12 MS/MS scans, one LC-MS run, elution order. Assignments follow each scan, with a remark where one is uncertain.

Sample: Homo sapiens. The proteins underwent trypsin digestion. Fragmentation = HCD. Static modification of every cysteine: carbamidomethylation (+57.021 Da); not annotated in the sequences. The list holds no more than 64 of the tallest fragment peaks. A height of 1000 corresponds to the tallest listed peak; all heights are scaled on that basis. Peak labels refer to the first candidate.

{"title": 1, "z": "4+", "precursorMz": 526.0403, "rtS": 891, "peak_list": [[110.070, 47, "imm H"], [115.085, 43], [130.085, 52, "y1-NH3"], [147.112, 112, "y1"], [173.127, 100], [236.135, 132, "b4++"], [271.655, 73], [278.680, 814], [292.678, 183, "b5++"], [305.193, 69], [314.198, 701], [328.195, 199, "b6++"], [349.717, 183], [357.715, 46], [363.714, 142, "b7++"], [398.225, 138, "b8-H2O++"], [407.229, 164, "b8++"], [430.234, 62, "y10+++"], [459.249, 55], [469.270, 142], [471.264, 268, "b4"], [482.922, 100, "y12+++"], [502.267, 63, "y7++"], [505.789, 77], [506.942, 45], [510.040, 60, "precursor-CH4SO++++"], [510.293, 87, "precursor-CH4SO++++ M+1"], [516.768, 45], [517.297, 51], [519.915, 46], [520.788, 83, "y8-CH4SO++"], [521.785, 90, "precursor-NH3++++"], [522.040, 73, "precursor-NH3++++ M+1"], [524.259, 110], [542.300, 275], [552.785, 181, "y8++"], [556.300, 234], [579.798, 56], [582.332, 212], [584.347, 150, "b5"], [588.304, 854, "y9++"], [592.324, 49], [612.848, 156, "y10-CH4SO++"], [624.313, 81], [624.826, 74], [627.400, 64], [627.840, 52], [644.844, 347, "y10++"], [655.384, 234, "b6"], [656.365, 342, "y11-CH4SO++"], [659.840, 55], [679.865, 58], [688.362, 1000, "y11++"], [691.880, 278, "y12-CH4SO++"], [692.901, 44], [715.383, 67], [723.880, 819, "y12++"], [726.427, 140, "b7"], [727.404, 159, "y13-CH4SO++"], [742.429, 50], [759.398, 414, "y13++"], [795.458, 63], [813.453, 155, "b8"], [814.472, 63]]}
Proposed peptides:
* RKGEIAASIATHM[Oxidation]RPYRK: high
Mods: oxidation on M13
Chemical formula: C90H153N31O25S
Order not fixed by the main ion series: R1-E4, H12-R17

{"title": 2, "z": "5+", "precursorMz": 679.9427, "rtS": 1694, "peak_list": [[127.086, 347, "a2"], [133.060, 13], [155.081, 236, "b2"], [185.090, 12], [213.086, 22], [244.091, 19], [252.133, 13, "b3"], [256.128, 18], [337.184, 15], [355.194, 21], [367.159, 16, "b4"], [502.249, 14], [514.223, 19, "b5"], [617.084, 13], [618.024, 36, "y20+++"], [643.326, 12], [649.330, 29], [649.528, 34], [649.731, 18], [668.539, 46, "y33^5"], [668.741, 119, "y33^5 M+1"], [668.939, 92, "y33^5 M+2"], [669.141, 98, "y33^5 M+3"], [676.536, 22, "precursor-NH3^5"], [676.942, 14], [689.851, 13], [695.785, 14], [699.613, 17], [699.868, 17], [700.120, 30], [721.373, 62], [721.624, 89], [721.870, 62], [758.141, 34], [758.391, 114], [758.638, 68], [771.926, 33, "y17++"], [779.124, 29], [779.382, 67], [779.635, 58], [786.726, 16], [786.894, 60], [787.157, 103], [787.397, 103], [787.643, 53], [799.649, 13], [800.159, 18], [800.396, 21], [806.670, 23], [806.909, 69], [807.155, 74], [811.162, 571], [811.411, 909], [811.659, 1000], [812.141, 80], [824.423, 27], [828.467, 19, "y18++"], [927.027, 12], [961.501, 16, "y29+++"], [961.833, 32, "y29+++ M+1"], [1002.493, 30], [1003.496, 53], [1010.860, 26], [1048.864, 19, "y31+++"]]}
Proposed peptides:
* GPPDFSSDEEREPTPVLGSGAAAAGRSRAAVGRK: low

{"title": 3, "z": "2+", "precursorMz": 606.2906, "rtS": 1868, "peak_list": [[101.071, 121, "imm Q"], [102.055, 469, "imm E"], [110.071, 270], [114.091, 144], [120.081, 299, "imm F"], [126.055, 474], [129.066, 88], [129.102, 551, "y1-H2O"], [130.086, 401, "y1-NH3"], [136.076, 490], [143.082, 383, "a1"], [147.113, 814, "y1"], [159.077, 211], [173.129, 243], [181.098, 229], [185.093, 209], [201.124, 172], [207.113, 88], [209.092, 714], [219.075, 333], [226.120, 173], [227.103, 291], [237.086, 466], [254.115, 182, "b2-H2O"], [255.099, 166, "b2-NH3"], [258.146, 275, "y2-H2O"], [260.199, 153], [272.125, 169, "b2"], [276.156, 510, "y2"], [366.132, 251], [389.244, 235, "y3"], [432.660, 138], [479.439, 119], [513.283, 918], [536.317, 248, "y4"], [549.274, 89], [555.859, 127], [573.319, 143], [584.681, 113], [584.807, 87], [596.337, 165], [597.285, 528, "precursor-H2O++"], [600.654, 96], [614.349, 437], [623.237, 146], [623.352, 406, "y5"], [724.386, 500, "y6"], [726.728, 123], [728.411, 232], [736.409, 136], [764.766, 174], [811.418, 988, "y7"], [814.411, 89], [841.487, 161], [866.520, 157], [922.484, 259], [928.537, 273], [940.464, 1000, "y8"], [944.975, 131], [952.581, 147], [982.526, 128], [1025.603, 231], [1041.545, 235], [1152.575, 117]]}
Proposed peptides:
* [Acetyl]-QTESTSFLEK: high
Mods: acetylation on the N-terminus
Chemical formula: C52H82N12O21
Order not fixed by the main ion series: Q1-T2

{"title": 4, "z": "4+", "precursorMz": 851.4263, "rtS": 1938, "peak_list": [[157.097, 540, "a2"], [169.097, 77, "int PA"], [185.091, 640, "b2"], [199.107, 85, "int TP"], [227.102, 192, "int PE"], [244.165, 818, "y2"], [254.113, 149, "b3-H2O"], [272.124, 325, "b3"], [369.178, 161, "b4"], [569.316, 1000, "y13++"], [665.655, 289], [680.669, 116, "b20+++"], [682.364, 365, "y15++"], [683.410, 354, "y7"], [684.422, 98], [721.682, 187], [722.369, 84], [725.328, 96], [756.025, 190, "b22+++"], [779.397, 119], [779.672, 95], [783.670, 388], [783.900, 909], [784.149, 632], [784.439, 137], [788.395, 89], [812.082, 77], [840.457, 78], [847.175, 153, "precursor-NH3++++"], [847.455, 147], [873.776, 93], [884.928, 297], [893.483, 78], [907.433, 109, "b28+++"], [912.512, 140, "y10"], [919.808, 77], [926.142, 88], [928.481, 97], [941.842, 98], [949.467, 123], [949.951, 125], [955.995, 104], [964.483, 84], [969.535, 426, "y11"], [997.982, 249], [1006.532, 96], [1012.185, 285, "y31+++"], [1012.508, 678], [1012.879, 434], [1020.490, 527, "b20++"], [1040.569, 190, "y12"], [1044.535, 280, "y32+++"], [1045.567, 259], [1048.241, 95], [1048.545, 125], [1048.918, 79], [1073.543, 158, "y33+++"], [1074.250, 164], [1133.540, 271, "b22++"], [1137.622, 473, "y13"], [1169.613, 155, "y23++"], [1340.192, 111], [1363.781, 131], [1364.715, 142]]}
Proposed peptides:
* SPSPPDGSPAATPEIRVNHEPEPAGGATPGATLPK: fairly high
Mods: none
Chemical formula: C147H232N42O51
Order not fixed by the main ion series: S1-P2, P5-T12, P13-E20, P21-E22, G26-T28, P29-L33, P34-K35

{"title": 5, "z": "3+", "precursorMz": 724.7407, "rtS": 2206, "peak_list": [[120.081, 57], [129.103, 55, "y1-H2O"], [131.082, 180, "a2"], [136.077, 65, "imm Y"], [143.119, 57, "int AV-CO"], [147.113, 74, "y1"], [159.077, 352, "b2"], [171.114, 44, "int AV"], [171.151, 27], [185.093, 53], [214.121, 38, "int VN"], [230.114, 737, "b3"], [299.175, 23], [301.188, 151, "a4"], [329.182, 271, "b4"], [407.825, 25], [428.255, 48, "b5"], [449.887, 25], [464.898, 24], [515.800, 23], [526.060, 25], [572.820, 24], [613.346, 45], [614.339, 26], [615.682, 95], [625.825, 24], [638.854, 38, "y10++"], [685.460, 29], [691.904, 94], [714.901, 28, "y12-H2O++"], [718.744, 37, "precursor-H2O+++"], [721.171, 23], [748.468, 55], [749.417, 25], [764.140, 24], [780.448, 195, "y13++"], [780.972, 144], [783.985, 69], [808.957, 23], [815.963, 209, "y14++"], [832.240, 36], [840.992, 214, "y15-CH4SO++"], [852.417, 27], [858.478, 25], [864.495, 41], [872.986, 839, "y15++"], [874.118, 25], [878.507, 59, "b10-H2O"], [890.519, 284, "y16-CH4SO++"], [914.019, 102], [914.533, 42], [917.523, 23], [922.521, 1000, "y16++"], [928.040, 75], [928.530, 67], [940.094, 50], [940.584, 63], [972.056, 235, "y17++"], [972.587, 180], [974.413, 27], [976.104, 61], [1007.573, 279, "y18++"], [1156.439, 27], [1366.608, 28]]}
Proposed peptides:
* SAAVVNAIGLYM[Oxidation]RHLGVRTK: fairly high
Mods: oxidation on M12
Chemical formula: C95H162N30O26S
Order not fixed by the main ion series: S1-A2, I8-L10, Y11-T19

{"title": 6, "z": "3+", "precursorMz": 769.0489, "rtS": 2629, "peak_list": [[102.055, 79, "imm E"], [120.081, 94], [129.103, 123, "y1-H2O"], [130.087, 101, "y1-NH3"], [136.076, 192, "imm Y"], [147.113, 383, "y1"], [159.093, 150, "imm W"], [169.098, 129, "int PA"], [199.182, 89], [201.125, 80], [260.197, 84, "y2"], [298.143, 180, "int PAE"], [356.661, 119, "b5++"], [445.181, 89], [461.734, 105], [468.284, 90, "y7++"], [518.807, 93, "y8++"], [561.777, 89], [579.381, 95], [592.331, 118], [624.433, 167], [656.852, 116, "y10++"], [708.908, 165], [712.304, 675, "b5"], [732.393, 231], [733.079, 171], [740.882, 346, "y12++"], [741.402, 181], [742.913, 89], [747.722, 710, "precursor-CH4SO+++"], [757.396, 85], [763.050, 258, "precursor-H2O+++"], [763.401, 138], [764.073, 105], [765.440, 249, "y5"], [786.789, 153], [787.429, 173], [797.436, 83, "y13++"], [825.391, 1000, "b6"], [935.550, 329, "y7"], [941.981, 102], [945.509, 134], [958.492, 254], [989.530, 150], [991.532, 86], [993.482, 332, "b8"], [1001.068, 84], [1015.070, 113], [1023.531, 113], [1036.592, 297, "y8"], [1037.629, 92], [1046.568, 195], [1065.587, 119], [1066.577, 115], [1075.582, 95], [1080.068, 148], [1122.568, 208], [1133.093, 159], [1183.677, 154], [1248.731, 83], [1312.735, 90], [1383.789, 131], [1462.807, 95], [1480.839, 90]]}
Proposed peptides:
* YRNYDIPAEM[Oxidation]TGLWRYLK: fairly high
Mods: oxidation on M10
Chemical formula: C106H157N27O29S
Order not fixed by the main ion series: Y1-D5, P7-A8, E9-M10, G12-L13, W14-Y16

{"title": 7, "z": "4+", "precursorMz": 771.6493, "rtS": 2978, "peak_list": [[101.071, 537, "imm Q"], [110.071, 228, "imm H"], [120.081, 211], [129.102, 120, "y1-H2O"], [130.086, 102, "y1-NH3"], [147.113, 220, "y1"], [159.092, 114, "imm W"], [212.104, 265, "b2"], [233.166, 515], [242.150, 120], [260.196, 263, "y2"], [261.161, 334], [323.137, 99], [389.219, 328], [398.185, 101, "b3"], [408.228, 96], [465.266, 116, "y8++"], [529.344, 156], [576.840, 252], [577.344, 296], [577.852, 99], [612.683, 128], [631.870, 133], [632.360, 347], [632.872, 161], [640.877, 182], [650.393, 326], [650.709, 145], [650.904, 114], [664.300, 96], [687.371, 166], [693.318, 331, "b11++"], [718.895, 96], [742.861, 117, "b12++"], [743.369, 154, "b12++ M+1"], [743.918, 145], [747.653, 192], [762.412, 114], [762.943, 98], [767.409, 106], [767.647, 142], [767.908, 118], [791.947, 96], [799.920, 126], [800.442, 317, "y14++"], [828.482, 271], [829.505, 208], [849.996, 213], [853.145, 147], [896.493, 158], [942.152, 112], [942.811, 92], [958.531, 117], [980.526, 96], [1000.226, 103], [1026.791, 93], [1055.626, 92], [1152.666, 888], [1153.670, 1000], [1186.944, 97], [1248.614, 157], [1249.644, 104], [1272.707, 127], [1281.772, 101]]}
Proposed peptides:
* PNWEHLNEDLHVLITVEDAQNRAEIK: fairly high
Mods: none
Chemical formula: C135H211N39O44
Order not fixed by the main ion series: P1-N2, E4-H11, L13-D18, A19-E24

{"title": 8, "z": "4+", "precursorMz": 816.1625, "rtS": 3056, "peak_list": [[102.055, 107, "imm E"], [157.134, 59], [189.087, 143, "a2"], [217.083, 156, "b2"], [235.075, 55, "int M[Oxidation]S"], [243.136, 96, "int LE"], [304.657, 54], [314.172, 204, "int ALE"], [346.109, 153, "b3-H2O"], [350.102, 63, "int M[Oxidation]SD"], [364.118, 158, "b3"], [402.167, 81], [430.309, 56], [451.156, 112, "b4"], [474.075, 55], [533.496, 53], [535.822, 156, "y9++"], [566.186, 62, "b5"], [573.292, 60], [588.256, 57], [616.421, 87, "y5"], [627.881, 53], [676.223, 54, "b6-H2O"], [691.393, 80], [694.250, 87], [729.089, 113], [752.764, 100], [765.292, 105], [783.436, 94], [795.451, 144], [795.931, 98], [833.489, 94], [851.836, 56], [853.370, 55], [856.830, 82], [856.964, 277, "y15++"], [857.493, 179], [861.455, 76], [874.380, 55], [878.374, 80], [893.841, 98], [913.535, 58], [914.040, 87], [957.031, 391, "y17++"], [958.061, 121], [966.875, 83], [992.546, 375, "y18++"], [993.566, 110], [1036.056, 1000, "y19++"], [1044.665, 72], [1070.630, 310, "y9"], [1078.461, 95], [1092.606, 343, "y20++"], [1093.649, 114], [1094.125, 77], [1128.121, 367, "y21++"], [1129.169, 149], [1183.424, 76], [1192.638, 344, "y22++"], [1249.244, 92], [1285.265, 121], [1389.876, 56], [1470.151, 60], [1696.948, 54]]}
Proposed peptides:
* DTM[Oxidation]SDQALEALSASLGTRQAEPELDLRSIK: fairly high
Mods: oxidation on M3
Chemical formula: C135H229N39O52S
Order not fixed by the main ion series: D1-T2, Q6-L8, S14-L15, G16-E21, P22-D25, L26-K30

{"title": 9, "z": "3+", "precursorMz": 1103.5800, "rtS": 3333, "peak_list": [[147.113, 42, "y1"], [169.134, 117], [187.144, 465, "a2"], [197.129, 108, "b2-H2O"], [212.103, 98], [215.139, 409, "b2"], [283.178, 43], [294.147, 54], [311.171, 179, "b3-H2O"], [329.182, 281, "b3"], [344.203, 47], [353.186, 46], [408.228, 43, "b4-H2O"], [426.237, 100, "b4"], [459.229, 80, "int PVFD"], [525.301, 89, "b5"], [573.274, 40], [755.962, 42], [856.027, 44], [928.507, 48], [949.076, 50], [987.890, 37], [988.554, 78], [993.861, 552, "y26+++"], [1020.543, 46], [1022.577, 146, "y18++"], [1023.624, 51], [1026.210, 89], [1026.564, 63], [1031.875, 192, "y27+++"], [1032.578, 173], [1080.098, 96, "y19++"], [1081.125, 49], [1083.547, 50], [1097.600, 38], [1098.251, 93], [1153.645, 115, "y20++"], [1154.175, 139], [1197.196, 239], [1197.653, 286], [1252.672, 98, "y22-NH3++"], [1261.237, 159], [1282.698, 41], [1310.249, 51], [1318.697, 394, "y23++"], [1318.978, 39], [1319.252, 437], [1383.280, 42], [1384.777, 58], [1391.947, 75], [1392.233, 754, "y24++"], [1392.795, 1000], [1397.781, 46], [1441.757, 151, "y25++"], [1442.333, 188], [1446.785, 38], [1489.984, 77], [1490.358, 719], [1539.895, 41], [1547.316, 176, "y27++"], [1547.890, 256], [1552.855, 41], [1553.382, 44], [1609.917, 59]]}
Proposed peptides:
* TLNPVFDQSFDFSVSLPEVQRRTLDVAVK at M+1: fairly high
Mods: none
Chemical formula: C149H235N39O46
Order not fixed by the main ion series: T1-L2, D7-S9, F12-V28

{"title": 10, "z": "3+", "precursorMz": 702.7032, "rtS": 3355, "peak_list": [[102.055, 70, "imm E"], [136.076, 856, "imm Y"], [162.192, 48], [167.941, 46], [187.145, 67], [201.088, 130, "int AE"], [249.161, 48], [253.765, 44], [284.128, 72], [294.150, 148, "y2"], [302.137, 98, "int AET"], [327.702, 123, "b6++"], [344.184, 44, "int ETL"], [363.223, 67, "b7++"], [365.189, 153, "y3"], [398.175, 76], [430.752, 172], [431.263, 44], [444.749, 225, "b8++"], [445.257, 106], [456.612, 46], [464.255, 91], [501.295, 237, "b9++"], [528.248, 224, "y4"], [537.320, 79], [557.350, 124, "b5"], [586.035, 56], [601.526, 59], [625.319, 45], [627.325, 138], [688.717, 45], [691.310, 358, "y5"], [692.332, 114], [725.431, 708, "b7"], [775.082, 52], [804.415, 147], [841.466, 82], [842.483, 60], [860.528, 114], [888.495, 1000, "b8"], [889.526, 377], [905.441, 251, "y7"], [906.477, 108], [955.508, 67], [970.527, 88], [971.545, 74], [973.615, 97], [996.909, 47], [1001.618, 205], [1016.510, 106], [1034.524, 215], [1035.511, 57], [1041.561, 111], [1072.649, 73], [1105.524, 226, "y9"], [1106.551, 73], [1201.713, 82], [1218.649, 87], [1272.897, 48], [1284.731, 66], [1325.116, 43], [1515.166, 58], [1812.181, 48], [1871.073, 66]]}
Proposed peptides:
* SIRSIPAYLAETLYYAM[Oxidation]K: high
Mods: oxidation on M17
Chemical formula: C97H152N22O28S
Order not fixed by the main ion series: S1-I5, A10-E11, T12-L13, M17-K18

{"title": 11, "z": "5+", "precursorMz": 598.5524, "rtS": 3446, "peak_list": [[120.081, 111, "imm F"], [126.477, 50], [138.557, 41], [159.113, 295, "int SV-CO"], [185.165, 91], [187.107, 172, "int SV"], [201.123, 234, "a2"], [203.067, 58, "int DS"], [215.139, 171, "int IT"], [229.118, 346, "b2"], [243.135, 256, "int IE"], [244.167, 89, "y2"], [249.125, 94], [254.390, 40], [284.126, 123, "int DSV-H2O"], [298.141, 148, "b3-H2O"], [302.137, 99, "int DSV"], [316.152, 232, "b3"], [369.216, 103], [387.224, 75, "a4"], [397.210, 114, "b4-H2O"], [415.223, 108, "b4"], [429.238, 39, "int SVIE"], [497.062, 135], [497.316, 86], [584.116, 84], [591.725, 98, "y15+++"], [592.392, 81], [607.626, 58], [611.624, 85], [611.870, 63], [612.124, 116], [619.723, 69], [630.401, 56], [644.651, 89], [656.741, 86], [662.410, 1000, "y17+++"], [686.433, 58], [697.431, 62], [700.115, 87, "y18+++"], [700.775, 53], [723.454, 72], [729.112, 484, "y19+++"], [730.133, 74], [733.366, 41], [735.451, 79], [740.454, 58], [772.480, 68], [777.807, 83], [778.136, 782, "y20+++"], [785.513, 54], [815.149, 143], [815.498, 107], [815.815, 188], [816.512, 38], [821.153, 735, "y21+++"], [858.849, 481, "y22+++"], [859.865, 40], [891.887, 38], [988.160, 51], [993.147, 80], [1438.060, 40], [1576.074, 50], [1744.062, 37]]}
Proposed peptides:
* LDSVIEFSIPDSLLIRRITGRLIHPK: fairly high
Mods: none
Chemical formula: C136H230N38O37
Order not fixed by the main ion series: L1-D2, P10-D11, S12-H24, P25-K26

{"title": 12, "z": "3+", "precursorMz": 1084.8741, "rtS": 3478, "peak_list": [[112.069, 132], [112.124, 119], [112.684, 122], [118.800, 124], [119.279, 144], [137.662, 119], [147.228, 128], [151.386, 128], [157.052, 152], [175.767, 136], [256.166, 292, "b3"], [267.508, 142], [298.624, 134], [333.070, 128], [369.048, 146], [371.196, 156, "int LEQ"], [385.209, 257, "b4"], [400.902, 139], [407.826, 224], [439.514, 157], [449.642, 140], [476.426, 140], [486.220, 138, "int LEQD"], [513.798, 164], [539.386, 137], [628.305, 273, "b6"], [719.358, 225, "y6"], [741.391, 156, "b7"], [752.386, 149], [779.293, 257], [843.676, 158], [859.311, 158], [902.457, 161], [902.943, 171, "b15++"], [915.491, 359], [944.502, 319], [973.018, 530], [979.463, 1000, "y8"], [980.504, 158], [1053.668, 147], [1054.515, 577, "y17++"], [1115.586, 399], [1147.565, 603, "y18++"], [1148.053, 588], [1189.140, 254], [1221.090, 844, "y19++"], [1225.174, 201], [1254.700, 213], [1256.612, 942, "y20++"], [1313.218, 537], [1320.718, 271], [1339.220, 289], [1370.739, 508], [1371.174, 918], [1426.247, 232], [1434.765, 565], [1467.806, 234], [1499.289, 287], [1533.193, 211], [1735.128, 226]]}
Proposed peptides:
* AALEQDLAFWYGPRWQEVIPYTPAM[Oxidation]QR: fairly high
Mods: oxidation on M25
Chemical formula: C151H218N38O41S
Order not fixed by the main ion series: A1-L3, Q5-D6, Y11-W15, Q16-I19, P20-Y21, T22-R27